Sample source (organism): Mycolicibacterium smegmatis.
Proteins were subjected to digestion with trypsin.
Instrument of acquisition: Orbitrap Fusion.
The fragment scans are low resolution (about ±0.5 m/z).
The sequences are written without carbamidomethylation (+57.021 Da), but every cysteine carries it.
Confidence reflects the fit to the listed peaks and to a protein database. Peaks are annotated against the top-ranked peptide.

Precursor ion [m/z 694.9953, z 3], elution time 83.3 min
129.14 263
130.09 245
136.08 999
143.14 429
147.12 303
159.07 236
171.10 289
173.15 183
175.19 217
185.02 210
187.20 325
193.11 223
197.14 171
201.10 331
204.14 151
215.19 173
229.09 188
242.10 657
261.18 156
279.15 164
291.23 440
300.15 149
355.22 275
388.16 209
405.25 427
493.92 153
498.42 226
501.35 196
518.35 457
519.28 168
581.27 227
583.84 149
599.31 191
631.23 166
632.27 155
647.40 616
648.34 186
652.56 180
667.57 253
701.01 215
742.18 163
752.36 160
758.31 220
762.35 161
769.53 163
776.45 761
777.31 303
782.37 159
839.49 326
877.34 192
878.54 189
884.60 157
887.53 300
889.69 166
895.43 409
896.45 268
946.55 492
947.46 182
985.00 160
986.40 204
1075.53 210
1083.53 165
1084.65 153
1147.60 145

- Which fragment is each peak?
    147.12 y(1)+ +K
  204.14 y(2)+ +G
  291.23 y(3)+ +S
  405.25 y(4)+ +N
  518.35 y(5)+ +L
  647.40 y(6)+ +E
  776.45 y(7)+ +E
  946.55 y(9)+ +GI
  1075.53 y(10)+ +E
  652.56 y(12)++ +DI
  229.09 b(2)+ +LD
  895.43 b(8)+
  129.14 y(1)-H2O+
  187.20 y(2)-NH3+
  501.35 y(5)-NH3+
  599.31 b(6)-H2O+
  762.35 b(7)-H2O+
  877.34 b(8)-H2O+
  201.10 a(2)+
  752.36 a(7)+
  136.08 imm(Y)
  519.28 y(5)+ iso1
  648.34 y(6)+ iso1
  777.31 y(7)+ iso1
  896.45 b(8)+ iso1
  947.46 y(9)+ iso1

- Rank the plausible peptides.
  LDGTETYDIEGIEELNSGK
Confidence: almost certain
Close rivals: none in contention